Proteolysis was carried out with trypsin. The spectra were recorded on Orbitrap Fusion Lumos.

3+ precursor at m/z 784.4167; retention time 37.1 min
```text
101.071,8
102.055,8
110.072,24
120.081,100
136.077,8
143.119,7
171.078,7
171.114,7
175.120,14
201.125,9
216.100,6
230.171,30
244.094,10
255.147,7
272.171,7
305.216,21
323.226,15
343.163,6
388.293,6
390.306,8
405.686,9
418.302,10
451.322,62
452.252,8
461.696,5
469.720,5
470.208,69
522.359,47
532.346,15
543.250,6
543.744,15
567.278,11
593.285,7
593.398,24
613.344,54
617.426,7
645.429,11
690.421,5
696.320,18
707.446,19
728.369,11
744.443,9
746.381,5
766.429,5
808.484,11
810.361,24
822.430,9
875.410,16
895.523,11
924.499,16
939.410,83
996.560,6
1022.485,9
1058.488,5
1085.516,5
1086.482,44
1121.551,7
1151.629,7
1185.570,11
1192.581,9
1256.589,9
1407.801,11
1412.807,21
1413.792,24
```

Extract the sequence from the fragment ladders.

The precursor ion (m/z 784.4167, charge 3+) has a neutral mass of 2350.228 Da.

Take water plus a proton (19.018) as the start and read the y series from the C-terminus:
y1 451.322: +432.304 = K(+304.21)
y2 522.359: +71.037 = A
y3 593.398: +71.039 = A
y4 707.446: +114.048 = N
y5 808.484: +101.038 = T
y6 895.523: +87.039 = S
y7 996.560: +101.037 = T
y 1412.807: +416.247 = an unresolved gap
End of the y ladder to MH+: 938.43 = an unresolved gap

Here is the b series, read from the N-terminus and starting from a proton (1.007):
b1 452.252: +451.245 = M(+15.99) with the terminal +304.21
b2 567.278: +115.026 = D
b3 696.320: +129.042 = E
b4 810.361: +114.041 = N
b5 939.410: +129.049 = E
b6 1086.482: +147.072 = F
b8 1256.589: +170.107 = a mass that would fit A + V, or G + L/I

b 1256.589 plus y 996.560 differs from the neutral mass plus two protons by 99.09 = V

Putting the steps together: [TMTpro]-M[Oxidation]DENEF{170.107}VTSTNAAK[TMTpro]. This is not a full sequence.

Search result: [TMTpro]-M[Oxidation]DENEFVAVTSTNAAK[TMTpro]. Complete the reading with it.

Gap 170.107 -> VA (170.106)
Calculated mass 2350.197 Da; observed 2350.228 Da.

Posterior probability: 90%
Ion assignments: F immonium = 120.081; b5+ = 939.410; y1+ = 451.322; y2+ = 522.359; b6+ = 1086.482; y3+ = 593.398; b4+ = 810.361; cleaved tag = 305.216; y11+ = 1412.807; y4+ = 707.446; b3+ = 696.320; b5-CH4SO+ = 875.410; b2+ = 567.278; y6+ = 895.523; y5+ = 808.484; int EN = 244.094; b6-CH4SO+ = 1022.485; b8-CH4SO+ = 1192.581; b8+ = 1256.589; int VT = 201.125; E immonium = 102.055; b1+ = 452.252; b7-CH4SO+ = 1121.551; int VA-CO = 143.119; int VA = 171.114; y7+ = 996.560; int TN = 216.100; y4-NH3+ = 690.421; a6+ = 1058.488